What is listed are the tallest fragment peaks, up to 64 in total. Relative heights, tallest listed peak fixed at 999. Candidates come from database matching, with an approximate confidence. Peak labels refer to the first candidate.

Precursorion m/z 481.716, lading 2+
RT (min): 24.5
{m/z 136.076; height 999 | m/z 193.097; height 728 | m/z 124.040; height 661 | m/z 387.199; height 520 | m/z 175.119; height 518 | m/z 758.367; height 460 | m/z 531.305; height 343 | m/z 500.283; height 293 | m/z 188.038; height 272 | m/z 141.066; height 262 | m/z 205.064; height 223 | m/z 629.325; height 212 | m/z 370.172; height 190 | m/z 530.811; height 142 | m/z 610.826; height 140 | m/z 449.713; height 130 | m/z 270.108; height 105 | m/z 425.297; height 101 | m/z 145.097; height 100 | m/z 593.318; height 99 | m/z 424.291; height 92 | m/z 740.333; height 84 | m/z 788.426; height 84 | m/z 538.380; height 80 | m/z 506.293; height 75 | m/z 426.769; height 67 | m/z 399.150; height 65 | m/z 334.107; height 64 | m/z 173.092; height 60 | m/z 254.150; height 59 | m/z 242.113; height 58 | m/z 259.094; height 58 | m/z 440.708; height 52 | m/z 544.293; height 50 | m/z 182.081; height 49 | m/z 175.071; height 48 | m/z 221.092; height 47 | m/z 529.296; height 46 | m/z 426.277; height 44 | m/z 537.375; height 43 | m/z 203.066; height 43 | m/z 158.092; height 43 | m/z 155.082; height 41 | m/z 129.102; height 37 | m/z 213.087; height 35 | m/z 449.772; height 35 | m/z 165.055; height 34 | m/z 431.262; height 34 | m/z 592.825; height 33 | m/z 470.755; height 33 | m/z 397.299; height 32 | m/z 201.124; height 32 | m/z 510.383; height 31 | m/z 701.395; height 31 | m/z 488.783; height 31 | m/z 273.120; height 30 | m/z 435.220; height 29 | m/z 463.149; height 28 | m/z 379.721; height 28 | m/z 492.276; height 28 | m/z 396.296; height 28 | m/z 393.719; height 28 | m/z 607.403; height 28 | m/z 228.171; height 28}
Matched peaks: 175.119 -> y1, 387.199 -> y3, 500.283 -> y4, 629.325 -> y5, 758.367 -> y6, 205.064 -> b2, 334.107 -> b3, 463.149 -> b4, 158.092 -> y1-NH3, 273.120 -> y2-NH3, 370.172 -> y3-NH3, 141.066 -> b2-CH4SO, 270.108 -> b3-CH4SO, 399.150 -> b4-CH4SO, 449.713 -> precursor-CH4SO²⁺
Likeliest peptide: GM[Oxidation]EEIPDR, 99%
Matched intensity: 37%
Observed mass: 961.417 Da
Order not shown by the fragments: G1-M2, P6-D7

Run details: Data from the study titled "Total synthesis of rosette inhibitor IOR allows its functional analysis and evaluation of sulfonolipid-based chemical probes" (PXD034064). The protease used was trypsin.